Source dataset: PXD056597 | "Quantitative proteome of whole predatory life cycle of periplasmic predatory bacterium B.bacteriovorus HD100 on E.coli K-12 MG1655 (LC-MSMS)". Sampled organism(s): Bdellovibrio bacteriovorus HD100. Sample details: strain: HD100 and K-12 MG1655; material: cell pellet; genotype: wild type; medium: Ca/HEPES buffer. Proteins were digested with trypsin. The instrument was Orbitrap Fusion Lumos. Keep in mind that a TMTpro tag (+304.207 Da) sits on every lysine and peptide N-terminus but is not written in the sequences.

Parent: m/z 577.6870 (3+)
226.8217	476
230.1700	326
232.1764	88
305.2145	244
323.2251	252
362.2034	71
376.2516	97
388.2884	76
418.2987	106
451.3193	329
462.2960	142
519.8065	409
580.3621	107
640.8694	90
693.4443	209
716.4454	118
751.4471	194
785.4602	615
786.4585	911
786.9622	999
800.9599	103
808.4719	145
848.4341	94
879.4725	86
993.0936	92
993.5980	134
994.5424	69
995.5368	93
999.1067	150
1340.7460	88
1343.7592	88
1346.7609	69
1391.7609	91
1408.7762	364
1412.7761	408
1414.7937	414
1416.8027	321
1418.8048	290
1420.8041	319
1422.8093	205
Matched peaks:
m/z 305.2145: intact tag
m/z 376.2516: b1
m/z 451.3193: y1
m/z 462.2960: b3++
m/z 519.8065: b4++
m/z 580.3621: y2
m/z 640.8694: b6++
m/z 693.4443: y3
m/z 808.4719: y4
Potential peptides:
* AKDDIEK [75%]
* AKDDLEK [25%]
These differ only by I and L, which have the same mass.
Precursor neutral mass: 1730.039 Da